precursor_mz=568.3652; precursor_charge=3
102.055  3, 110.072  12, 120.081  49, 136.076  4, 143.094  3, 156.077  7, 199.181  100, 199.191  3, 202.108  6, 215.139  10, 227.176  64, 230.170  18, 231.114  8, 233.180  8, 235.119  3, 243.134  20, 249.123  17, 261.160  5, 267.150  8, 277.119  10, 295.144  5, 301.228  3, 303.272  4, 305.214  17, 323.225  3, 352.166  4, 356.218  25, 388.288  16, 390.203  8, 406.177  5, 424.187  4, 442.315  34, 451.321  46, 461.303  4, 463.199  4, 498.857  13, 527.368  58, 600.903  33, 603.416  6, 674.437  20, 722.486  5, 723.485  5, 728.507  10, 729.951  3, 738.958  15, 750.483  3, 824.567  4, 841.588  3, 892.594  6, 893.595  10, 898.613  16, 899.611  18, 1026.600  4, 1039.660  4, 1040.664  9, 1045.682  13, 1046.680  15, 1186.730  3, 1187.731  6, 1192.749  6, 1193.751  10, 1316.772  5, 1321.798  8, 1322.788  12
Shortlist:
1) ILEFFGLK(+304.21)K(+304.21) | near certain
Modified residues: a TMTpro tag on K8 and a TMTpro tag on K9; Formula: C71[13C]14H137N13[15N]4O18; Monoisotopic mass: 1702.0679 Da; Precursor error: +3.5 ppm; Share of listed intensity explained: 67%; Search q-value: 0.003; Observed mass: 1702.074 Da
Matched peaks:
- y1, 451.321
- y2++, 442.315
- y3++, 498.857
- y4++, 527.368
- y5++, 600.903
- y6++, 674.437
- y7++, 738.958
- b2, 227.176
- b3, 356.218
- y7-H2O++, 729.951
- a2, 199.181
- int LE-CO, 215.139
- int LE, 243.134
- int EF-CO, 249.123
- int FF-CO, 267.150
- int EF, 277.119
- int FF, 295.144
- int FFG, 352.166
- int LEF, 390.203
- int EFF-H2O, 406.177
- int EFF, 424.187
- int GLK(+304.21), 603.416
- int FGLK(+304.21), 750.483
- immonium E, 102.055
- immonium F, 120.081
- whole tag, 305.214

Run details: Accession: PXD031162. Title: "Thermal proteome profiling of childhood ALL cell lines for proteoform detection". Sample: Homo sapiens. Sample conditions: material: cells; health: childhood B cell precursor acute lymphoblastic leukemia; extract: soluble protein after heat treatment; fraction: 55. Enzymatic digestion was performed using trypsin. Instrument: Q Exactive HF, HCD.